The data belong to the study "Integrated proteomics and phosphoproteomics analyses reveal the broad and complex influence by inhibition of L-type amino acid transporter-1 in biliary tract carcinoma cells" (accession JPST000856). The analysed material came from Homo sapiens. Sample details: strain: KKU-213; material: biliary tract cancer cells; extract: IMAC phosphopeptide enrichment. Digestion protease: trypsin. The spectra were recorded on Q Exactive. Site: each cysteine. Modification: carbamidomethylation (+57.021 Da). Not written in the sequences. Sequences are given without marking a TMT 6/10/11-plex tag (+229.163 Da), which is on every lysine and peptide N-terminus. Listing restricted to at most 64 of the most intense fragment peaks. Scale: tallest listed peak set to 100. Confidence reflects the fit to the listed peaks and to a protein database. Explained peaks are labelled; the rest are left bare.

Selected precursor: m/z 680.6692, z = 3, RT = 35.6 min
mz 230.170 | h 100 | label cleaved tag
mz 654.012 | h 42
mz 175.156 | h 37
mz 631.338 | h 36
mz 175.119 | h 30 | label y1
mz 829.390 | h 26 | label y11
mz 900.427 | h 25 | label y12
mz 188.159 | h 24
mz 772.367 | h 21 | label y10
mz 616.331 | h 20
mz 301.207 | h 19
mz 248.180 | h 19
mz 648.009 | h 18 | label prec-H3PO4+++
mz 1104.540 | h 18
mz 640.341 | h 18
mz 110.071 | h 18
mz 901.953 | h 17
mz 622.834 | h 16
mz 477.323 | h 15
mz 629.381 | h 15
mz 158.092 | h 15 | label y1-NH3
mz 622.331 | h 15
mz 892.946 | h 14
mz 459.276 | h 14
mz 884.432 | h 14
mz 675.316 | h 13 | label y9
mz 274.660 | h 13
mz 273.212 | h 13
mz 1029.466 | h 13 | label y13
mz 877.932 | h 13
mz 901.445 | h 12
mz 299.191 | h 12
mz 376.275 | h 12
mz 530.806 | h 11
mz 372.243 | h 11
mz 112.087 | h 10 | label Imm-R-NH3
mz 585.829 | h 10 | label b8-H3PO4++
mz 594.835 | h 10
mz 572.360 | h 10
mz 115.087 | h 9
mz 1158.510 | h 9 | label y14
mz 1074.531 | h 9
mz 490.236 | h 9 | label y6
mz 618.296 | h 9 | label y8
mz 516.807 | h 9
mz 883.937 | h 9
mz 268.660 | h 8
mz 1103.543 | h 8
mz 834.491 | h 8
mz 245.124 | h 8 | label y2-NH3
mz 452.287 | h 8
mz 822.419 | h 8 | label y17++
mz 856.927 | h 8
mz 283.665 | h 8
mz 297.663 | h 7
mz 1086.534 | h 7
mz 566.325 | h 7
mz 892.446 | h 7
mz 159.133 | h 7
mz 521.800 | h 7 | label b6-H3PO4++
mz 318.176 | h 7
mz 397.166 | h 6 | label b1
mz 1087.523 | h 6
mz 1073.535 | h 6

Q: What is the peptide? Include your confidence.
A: S[Phospho]GAKEEAGPGGAGGGGSR (confident)

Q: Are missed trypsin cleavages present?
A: The missed-cleavage count is 1, with no cut after K4.